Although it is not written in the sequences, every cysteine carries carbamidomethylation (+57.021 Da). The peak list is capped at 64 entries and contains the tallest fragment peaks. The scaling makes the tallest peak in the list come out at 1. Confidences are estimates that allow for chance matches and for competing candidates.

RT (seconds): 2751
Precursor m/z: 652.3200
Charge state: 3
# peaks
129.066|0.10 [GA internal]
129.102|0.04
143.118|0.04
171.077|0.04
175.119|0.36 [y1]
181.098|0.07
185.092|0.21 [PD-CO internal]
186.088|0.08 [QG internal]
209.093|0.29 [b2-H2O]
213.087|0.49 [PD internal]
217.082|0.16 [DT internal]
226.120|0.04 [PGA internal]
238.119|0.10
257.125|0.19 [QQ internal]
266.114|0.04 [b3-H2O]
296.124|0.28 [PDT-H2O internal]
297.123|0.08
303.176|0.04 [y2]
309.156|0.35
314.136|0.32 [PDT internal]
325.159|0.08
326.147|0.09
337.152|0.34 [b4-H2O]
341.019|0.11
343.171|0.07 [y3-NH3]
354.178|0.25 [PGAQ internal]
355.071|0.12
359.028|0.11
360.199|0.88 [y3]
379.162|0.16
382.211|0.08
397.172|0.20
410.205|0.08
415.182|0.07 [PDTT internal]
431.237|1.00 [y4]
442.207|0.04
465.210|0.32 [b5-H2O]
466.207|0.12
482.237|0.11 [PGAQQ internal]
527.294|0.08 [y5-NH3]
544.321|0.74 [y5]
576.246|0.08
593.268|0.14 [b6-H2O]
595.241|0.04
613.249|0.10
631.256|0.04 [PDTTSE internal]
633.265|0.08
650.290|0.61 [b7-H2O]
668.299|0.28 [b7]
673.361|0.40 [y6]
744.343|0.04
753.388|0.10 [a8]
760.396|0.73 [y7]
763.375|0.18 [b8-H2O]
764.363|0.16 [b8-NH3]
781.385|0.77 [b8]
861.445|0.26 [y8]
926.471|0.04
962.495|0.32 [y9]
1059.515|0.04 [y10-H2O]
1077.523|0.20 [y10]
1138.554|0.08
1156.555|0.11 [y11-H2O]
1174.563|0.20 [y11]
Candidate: EPGAQQGIPDTTSELAGQR
Confidence: high, 99%
Close rivals: -
Mods: none
Elemental formula: C80H131N25O32
Theoretical neutral mass: 1953.9392 Da
Intensity explained: 82%
Cleavages seen: 12 of 18
Protein match: Break repair meiotic recombinase recruitment factor 1 (BRME1, Q0VDD7)
Residues: 495-513

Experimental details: The sample was prepared from Homo sapiens. Note that fragmentation was by HCD.